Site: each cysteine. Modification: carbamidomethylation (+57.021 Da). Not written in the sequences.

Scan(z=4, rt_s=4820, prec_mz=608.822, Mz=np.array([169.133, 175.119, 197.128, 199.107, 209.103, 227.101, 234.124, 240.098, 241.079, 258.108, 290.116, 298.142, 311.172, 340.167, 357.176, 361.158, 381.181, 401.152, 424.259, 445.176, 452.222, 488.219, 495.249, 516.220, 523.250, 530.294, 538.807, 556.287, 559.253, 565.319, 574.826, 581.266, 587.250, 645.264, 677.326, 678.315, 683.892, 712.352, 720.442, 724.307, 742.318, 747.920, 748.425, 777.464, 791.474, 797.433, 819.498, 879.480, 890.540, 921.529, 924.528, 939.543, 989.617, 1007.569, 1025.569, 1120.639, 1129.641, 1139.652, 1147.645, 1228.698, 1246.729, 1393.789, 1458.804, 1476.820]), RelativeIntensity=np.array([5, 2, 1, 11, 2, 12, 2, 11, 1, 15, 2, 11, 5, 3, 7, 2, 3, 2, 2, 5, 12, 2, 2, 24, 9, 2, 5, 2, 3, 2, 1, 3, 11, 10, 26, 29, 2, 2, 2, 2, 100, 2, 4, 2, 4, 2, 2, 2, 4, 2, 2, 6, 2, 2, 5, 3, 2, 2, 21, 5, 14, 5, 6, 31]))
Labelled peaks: 169.133: int. PV-CO, 197.128: int. PV, 199.107: int. TP, 209.103: y2-H2O, 227.101: int. PE, 240.098: b2-H2O, 241.079: b2-NH3, 258.108: b2, 290.116: int. AM[+15.9949]A, 357.176: b3, 445.176: int. PEAM[+15.9949], 452.222: y5-CH4SO, 516.220: y5, 530.294: b9-NH3++, 538.807: b9++, 565.319: b10-H2O++, 581.266: y6-CH4SO, 587.250: int. PEAM[+15.9949]AA, 645.264: y6, 678.315: y7-CH4SO, 724.307: y7-H2O, 742.318: y7, 747.920: b13++, 939.543: b8, 1129.641: b10-H2O, 1147.645: b10, 1228.698: b11-H2O, 1393.789: b12, 1476.820: b13-H2O
Rank 1: EQVIKDLLHAVFTPVPEAM[+15.9949]AAH (confidence 0.99)
PTMs: oxidation on M19 | Theoretical neutral mass: 2431.2570 Da | Precursor neutral mass: 2431.259 Da | Residues whose order the peaks leave open: E1-Q2, I4-L8, V11-F12, P14-V15, A18-H22

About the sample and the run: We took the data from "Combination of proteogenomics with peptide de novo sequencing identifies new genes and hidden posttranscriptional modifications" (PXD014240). Material from Sordaria macrospora was analysed. Conditions of this sample: strain: R19027 (wild type); genotype: wild type; genome: PRJNA391581; material: mycelium; time: 7 days; medium: BMM liquid medium; method: trypsin digestion, pH 8. The peptides result from digestion with trypsin.